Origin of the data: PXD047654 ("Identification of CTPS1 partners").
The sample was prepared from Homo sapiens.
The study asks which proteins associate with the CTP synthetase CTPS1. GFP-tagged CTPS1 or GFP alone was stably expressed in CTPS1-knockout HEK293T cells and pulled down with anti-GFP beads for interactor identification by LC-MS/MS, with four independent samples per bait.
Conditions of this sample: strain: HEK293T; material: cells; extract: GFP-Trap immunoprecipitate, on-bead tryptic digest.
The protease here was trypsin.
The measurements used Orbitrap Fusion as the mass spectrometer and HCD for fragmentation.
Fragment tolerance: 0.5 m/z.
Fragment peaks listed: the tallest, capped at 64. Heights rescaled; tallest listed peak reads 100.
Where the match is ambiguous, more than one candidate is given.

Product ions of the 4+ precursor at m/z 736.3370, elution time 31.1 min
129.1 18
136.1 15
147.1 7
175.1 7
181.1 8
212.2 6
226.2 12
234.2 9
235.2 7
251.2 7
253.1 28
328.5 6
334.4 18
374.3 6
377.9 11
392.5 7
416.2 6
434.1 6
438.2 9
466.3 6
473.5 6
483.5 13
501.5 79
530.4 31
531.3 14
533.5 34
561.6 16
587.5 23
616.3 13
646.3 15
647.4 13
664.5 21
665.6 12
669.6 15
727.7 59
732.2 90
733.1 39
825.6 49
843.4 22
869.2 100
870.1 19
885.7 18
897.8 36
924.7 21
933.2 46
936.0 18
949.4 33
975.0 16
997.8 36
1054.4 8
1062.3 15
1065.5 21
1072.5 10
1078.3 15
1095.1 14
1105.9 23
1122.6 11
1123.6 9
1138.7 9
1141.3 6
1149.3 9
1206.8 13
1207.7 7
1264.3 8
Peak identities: 175.1 -> y1, 374.3 -> y3, 473.5 -> y4, 530.4 -> y5, 334.4 -> y6++, 377.9 -> y7++, 825.6 -> y15++, 869.2 -> y16++, 933.2 -> y17++, 997.8 -> y18++, 1062.3 -> y19++, 1105.9 -> y20++, 1149.3 -> y21++, 1206.8 -> y22++, 1264.3 -> y23++, 843.4 -> y23+++, 897.8 -> y24+++, 936.0 -> y25+++, 253.1 -> b2, 416.2 -> b3, 646.3 -> b5, 949.4 -> b8, 1078.3 -> b9, 1095.1 -> b19++, 1138.7 -> b20++, 732.2 -> prec-H2O++++, 136.1 -> imm(Y)
Best match: HDYDDSSEEQSAEIRGQLQSHGVQAR
ID confidence: 0.99
PTMs: none; Theoretical neutral mass: 2941.3187 Da; Intensity explained: 53%; Protein match: Isoform 3 of RNA-binding protein 10 (RBM10, P98175-3); Residues: 55-80; Residues the ladder does not order: A12-Q19, Q24-A25